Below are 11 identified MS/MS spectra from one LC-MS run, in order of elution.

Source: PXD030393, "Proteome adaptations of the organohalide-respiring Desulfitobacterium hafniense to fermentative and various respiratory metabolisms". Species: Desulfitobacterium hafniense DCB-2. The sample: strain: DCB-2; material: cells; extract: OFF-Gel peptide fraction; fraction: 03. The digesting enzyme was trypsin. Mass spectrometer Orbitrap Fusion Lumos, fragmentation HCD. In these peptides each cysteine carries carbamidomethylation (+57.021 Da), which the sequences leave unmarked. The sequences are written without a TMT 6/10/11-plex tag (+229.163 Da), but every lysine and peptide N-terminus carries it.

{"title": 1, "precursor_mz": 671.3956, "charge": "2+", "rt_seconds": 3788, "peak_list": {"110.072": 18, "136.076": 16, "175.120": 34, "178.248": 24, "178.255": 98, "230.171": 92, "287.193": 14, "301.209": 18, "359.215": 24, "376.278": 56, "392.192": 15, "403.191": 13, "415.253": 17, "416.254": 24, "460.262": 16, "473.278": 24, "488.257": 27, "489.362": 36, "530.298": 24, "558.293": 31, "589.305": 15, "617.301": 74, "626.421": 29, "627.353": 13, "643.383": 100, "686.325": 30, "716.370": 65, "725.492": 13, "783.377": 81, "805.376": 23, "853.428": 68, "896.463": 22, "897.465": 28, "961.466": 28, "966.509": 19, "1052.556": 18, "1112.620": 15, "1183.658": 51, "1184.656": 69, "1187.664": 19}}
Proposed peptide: EEEVHLK
Probability correct: 99%
Peak assignments: 110.072: immonium H; 230.171: whole tag; 359.215: b1; 376.278: y1; 460.262: a2; 488.257: b2; 489.362: y2; 589.305: a3; 617.301: b3; 626.421: y3; 716.370: b4; 725.492: y4; 853.428: b5; 966.509: b6

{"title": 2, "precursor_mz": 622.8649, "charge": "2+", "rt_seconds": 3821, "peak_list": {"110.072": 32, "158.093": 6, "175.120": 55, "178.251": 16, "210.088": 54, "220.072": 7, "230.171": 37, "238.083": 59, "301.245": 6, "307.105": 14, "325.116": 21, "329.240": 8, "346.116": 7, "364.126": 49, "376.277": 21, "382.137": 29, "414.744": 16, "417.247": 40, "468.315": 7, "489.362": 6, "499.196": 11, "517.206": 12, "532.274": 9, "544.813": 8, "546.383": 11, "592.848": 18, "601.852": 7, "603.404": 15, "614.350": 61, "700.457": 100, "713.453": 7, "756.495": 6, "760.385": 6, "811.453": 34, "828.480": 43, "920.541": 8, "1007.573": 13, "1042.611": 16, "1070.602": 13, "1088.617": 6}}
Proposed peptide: VRVEDLER
Probability correct: 99%
Peak assignments: 158.093: y1-NH3; 175.120: y1; 230.171: whole tag; 301.245: a1; 329.240: b1; 414.744: b5++; 417.247: y3; 468.315: b2-NH3; 532.274: y4; 614.350: precursor-NH3++; 713.453: b4; 760.385: y6; 811.453: b5-NH3; 828.480: b5; 1042.611: a7; 1070.602: b7

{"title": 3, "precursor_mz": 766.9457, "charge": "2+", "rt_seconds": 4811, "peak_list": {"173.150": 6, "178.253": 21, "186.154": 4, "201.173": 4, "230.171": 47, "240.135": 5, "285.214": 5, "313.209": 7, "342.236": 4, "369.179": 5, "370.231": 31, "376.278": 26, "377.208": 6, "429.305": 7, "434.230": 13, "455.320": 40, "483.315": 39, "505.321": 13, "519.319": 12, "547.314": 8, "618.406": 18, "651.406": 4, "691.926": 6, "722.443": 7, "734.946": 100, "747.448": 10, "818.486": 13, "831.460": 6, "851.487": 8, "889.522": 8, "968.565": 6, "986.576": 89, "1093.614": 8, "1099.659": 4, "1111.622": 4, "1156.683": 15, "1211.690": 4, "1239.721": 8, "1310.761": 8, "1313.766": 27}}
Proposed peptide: M(+15.99)GIPAAELEK
Probability correct: 99%
Peak assignments: 230.171: whole tag; 240.135: int PAA; 369.179: int PAAE; 370.231: b2-CH4SO; 376.278: y1; 377.208: b1; 434.230: b2; 483.315: b3-CH4SO; 505.321: y2; 519.319: a3; 547.314: b3; 618.406: y3; 651.406: b5-CH4SO; 722.443: b6-CH4SO; 734.946: precursor-CH4SO++; 747.448: y4; 818.486: y5; 851.487: b7-CH4SO; 889.522: y6; 968.565: y7-H2O; 986.576: y7; 1093.614: b9-CH4SO; 1099.659: y8; 1156.683: y9

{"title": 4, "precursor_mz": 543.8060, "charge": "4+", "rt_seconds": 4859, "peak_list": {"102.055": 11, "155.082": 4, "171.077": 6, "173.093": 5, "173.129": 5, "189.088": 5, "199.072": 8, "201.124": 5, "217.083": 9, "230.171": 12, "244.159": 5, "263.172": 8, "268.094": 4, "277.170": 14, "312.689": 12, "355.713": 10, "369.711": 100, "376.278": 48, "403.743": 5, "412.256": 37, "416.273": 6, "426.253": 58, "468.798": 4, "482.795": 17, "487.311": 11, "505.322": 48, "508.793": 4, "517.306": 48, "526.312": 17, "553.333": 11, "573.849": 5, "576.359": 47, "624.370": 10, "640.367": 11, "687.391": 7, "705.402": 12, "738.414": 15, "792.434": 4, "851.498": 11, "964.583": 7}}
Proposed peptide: VSHANILSIDTSEAEK
Probability correct: 99%
Peak assignments: 102.055: immonium E; 171.077: int TS-H2O; 173.129: int LS-CO; 189.088: int TS; 199.072: int DT-H2O; 201.124: int LS; 217.083: int DT; 230.171: whole tag; 244.159: y2-H2O++; 277.170: b3++; 312.689: b4++; 369.711: b5++; 376.278: y1; 412.256: int ANIL; 416.273: b2; 426.253: b6++; 482.795: b7++; 487.311: y2-H2O; 505.322: y2; 517.306: b8-H2O++; 526.312: b8++; 553.333: b3; 573.849: b9-H2O++; 576.359: y3; 624.370: b4; 640.367: b10++; 687.391: y4-H2O; 705.402: y4; 738.414: b5; 792.434: y5; 851.498: b6; 964.583: b7

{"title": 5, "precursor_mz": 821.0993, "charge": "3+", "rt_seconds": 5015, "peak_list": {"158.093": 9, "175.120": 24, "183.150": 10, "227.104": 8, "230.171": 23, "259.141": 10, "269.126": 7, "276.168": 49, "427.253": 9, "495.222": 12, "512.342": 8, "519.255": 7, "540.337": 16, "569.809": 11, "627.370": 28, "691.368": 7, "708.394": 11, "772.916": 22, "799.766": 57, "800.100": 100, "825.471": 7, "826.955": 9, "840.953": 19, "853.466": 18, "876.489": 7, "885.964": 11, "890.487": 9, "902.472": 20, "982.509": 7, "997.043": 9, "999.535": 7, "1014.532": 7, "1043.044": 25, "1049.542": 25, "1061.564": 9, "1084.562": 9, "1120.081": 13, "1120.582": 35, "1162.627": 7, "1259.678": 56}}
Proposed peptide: M(+15.99)GGLSPEERPIFGQVVNETR
Probability correct: 99%
Peak assignments: 158.093: y1-NH3; 175.120: y1; 227.104: int PE; 230.171: whole tag; 259.141: y2-NH3; 276.168: y2; 427.253: b3-CH4SO; 519.255: y4; 540.337: b4-CH4SO; 627.370: b5-CH4SO; 691.368: b5; 708.394: y12++; 772.916: y13++; 799.766: precursor-CH4SO+++; 800.100: precursor-CH4SO+++ 13C; 853.466: b7-CH4SO; 885.964: y15++; 902.472: y8; 982.509: b8-CH4SO; 1014.532: y18++; 1043.044: y19++; 1049.542: y9; 1084.562: b18-H2O++; 1162.627: y10; 1259.678: y11

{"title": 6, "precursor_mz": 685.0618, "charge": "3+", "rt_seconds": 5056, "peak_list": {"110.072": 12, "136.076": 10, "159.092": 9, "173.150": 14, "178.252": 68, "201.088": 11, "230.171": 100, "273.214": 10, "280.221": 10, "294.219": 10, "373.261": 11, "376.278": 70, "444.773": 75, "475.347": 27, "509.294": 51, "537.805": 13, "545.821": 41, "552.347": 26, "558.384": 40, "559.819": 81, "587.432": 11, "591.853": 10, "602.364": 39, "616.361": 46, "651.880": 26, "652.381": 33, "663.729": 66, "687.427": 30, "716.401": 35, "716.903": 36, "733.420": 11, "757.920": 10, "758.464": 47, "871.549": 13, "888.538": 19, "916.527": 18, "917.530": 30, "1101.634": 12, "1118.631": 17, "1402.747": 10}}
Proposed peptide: KWDETIAEM(+15.99)VK
Probability correct: 99%
Peak assignments: 159.092: immonium W; 201.088: int AE; 230.171: whole tag; 294.219: b1++; 376.278: y1; 444.773: b3++; 475.347: y2; 509.294: b4++; 558.384: y3-CH4SO; 559.819: b5++; 587.432: b1; 616.361: b6++; 651.880: b7++; 652.381: b7++ 13C; 663.729: precursor-CH4SO+++; 687.427: y4-CH4SO; 716.401: b8++; 716.903: b8++ 13C; 733.420: y4-H2O; 758.464: y5-CH4SO; 871.549: y6-CH4SO; 888.538: b3; 917.530: y6-H2O; 1101.634: y8-CH4SO; 1118.631: b5; 1402.747: y10-CH4SO

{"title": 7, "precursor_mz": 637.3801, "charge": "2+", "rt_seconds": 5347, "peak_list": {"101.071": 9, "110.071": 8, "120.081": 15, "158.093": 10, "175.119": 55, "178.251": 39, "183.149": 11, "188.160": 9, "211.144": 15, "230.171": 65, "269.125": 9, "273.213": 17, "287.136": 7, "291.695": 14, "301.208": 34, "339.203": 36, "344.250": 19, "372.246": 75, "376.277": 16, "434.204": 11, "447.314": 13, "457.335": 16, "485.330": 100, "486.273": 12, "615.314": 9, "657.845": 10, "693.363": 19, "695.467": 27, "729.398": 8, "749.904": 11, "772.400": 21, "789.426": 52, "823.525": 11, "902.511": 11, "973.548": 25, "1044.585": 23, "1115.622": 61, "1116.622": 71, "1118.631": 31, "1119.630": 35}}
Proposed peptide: AAIPLQFER
Probability correct: 99%
Peak assignments: 101.071: immonium Q; 120.081: immonium F; 158.093: y1-NH3; 175.119: y1; 183.149: int IP-CO; 211.144: int IP; 230.171: whole tag; 273.213: a1; 287.136: y2-NH3; 301.208: b1; 339.203: int PLQ; 344.250: a2; 372.246: b2; 434.204: y3-NH3; 457.335: a3; 485.330: b3; 486.273: int PLQF; 615.314: int PLQFE; 695.467: b5; 772.400: y6-NH3; 789.426: y6; 823.525: b6; 902.511: y7; 973.548: y8

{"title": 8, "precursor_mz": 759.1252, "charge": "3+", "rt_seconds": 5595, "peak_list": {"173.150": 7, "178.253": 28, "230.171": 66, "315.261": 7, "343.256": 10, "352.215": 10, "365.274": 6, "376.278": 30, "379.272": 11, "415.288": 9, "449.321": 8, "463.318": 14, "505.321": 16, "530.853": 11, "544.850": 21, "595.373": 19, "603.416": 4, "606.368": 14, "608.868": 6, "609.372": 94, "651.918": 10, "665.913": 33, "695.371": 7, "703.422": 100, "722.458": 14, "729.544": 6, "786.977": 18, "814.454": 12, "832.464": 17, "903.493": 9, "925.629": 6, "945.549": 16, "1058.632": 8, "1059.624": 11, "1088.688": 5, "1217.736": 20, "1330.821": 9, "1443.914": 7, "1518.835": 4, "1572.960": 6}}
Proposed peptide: IGKPAYELLEPTEK
Probability correct: 99%
Peak assignments: 230.171: whole tag; 315.261: a1; 343.256: b1; 352.215: y4++; 376.278: y1; 379.272: b3++; 415.288: int GK; 463.318: b5++; 505.321: y2; 544.850: b6++; 606.368: y3; 609.372: b7++; 665.913: b8++; 703.422: y4; 722.458: b9++; 729.544: a3; 786.977: b10++; 814.454: y5-H2O; 832.464: y5; 925.629: b5; 945.549: y6; 1058.632: y7; 1088.688: b6; 1217.736: b7; 1330.821: b8; 1443.914: b9; 1518.835: y11; 1572.960: b10

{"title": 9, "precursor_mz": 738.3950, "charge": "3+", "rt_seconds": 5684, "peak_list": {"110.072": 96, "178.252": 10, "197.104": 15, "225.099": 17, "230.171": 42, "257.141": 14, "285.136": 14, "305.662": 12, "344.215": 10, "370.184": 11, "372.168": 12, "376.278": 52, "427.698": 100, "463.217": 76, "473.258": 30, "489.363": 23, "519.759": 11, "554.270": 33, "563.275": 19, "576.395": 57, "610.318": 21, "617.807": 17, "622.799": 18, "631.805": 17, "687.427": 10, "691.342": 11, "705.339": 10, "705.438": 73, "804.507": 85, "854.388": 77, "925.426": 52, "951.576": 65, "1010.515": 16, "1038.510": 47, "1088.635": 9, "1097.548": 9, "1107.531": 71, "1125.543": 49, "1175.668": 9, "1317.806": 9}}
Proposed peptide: NEHEDALSHFVESLK
Probability correct: 99%
Peak assignments: 110.072: immonium H; 197.104: int SH-CO; 225.099: int SH; 230.171: whole tag; 257.141: int HF-CO; 285.136: int HF; 305.662: b3++; 344.215: b1; 370.184: b4++; 372.168: int SHF; 376.278: y1; 427.698: b5++; 463.217: b6++; 473.258: b2; 489.363: y2; 519.759: b7++; 554.270: b8-H2O++; 563.275: b8++; 576.395: y3; 610.318: b3; 622.799: b9-H2O++; 631.805: b9++; 687.427: y4-H2O; 705.339: b10++; 705.438: y4; 804.507: y5; 854.388: b5; 925.426: b6; 951.576: y6; 1010.515: a7; 1038.510: b7; 1088.635: y7; 1097.548: a8; 1107.531: b8-H2O; 1125.543: b8; 1175.668: y8

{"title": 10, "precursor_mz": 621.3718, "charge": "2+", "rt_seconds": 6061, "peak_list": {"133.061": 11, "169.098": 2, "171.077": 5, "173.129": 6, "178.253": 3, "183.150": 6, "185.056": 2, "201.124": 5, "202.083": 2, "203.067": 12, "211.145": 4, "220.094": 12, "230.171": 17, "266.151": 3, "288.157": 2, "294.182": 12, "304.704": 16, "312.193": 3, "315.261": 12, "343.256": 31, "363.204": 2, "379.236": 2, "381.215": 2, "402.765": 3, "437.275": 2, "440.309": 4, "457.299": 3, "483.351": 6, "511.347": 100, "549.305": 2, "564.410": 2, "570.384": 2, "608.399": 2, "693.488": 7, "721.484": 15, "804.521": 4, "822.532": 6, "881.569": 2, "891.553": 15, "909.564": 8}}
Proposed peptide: IPAPITSLSN
Probability correct: 99%
Peak assignments: 133.061: y1; 169.098: int PA; 173.129: int SL-CO; 183.150: int PI-CO; 201.124: int SL; 202.083: y2-H2O; 203.067: y2-NH3; 211.145: int PI; 220.094: y2; 230.171: whole tag; 266.151: int PAP; 288.157: int SLS; 294.182: int PIT-H2O; 312.193: int PIT; 315.261: a1; 343.256: b1; 379.236: int PAPI; 440.309: b2; 483.351: a3; 511.347: b3; 608.399: b4; 693.488: a5; 721.484: b5; 804.521: b6-H2O; 822.532: b6; 881.569: a7; 891.553: b7-H2O; 909.564: b7

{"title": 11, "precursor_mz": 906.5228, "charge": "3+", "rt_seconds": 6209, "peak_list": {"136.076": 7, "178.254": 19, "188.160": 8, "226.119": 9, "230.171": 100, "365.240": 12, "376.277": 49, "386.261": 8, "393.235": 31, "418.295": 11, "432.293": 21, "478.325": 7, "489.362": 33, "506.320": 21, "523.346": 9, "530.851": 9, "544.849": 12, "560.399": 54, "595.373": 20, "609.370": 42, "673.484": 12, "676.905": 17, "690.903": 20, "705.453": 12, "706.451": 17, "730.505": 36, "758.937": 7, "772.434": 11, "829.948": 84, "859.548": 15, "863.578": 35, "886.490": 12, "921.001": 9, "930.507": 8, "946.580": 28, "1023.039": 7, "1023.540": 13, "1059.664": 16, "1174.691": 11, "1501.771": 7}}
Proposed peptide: YLKPQEYYDLSEGIALK
Probability correct: 99%
Peak assignments: 136.076: immonium Y; 226.119: int PQ; 230.171: whole tag; 365.240: a1; 376.277: y1; 393.235: b1; 432.293: b3++; 478.325: a2; 489.362: y2; 506.320: b2; 544.849: b5++; 560.399: y3; 609.370: b6++; 673.484: y4; 690.903: b7++; 730.505: y5; 772.434: b8++; 829.948: b9++; 859.548: y6; 863.578: b3; 886.490: b10++; 921.001: b11-H2O++; 946.580: y7; 1023.039: b13++; 1023.540: b13++ 13C; 1059.664: y8; 1174.691: y9